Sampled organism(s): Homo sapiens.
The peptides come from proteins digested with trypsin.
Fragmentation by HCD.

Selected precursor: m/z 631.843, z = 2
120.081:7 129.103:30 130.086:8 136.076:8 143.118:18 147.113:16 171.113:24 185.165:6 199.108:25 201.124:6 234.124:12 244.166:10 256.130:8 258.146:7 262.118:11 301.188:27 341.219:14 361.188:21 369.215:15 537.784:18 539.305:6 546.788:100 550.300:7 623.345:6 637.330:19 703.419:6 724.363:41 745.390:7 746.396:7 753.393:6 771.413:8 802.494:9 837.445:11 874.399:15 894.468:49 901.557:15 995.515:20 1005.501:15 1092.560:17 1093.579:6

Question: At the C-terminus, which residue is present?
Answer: Lysine, symbol K.

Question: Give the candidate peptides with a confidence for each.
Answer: GLPTGLSSFQQK
ID confidence: 99%

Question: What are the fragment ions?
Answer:
mz,ion
120.081,immonium F
129.103,y(1)-H2O
130.086,y(1)-NH3
143.118,a(2)
147.113,y(1)
171.113,b(2)
199.108,internal PT
201.124,internal LS
256.130,internal PTG
258.146,y(2)-NH3
341.219,a(4)
369.215,b(4)
537.784,y(10)-H2O++
546.788,y(10)++
550.300,y(4)
637.330,y(5)
724.363,y(6)
837.445,y(7)
894.468,y(8)
995.515,y(9)
1092.560,y(10)

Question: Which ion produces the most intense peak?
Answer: Ion: y(10)++. m/z: 546.788. Corresponds to the last 10 residues (PTGLSSFQQK), charge 2+.